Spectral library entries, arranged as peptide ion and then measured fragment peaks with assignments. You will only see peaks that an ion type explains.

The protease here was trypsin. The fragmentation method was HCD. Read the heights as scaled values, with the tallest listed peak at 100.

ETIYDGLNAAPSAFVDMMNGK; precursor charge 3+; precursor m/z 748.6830
> 213.088[32] <b(2)-H2O>
> 238.119[34] <internal APS-H2O>
> 256.130[37] <internal APS>
> 286.141[19] <internal DGL>
> 301.151[18] <y(3)-NH3>
> 318.179[26] <y(3)>
> 326.172[21] <b(3)-H2O>
> 362.172[21] <internal FVD>
> 403.197[23] <internal PSAF>
> 449.216[32] <y(4)>
> 471.221[22] <y(8)(2+)>
> 580.260[45] <y(5)>
> 617.292[24] <internal PSAFVD>
> 634.290[31] <y(12)(2+)>
> 679.304[65] <b(6)>
> 695.287[69] <y(6)>
> 774.368[23] <b(7)-H2O>
> 792.384[60] <b(7)>
> 794.344[50] <y(7)>
> 941.427[43] <y(8)>
> 959.452[18] <b(9)-H2O>
> 1012.474[35] <y(9)>
> 1099.497[32] <y(10)>
> 1196.546[100] <y(11)>
Match confidence: 99%

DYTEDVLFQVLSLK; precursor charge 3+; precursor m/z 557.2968
> 120.081[100] <imm. F>
> 129.103[17] <y(1)-H2O>
> 130.087[14] <y(1)-NH3>
> 136.076[24] <imm. Y>
> 147.113[21] <y(1)>
> 185.166[7] <internal VL-CO>
> 203.103[12] <internal TE-CO>
> 213.160[12] <internal VL>
> 231.099[14] <internal TE>
> 251.103[78] <a(2)>
> 260.198[9] <y(2)>
> 276.136[13] <internal FQ>
> 346.125[37] <internal TED>
> 347.230[25] <y(3)>
> 460.310[28] <y(4)>
> 559.382[25] <y(5)>
> 670.418[19] <y(6)-NH3>
> 687.446[24] <y(6)>
> 705.276[17] <b(6)-H2O>
> 834.508[33] <y(7)>
> 836.372[12] <b(7)>
Match confidence: 99%